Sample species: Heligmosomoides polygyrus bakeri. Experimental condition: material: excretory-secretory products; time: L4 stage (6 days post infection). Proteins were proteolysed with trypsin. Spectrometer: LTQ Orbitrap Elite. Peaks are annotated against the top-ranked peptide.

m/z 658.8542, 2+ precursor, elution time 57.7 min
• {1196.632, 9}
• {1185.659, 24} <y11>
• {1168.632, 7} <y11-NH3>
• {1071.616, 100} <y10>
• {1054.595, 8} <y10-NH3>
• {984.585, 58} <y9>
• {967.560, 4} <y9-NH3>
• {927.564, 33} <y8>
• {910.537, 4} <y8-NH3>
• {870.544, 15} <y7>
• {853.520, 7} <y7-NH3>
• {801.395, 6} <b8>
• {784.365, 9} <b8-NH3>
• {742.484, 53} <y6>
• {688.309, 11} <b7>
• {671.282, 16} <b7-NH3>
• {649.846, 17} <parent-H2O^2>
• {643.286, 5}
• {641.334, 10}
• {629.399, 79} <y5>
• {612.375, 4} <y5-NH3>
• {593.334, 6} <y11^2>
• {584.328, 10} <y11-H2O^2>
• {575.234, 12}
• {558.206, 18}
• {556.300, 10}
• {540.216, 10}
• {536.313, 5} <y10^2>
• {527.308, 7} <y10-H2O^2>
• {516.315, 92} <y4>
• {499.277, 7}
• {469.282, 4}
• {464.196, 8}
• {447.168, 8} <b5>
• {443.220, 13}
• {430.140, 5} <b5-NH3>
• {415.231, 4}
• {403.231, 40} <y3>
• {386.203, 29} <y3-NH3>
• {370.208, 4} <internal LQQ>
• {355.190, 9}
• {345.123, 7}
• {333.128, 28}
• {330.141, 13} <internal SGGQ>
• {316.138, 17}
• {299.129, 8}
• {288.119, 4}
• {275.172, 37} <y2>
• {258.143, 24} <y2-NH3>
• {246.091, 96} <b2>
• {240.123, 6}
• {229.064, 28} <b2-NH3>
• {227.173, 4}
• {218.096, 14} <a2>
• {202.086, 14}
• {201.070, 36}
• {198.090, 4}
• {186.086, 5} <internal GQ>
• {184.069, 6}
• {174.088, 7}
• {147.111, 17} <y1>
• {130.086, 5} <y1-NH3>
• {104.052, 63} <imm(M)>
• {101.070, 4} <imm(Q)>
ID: MNSGGQIILQQK
Match confidence: near certain
Theoretical neutral mass: 1315.6918 Da | Precursor error: +1.5 ppm | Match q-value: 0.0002 | Organism: Heligmosomoides polygyrus | Observed mass: 1315.694 Da | Order taken from the database: none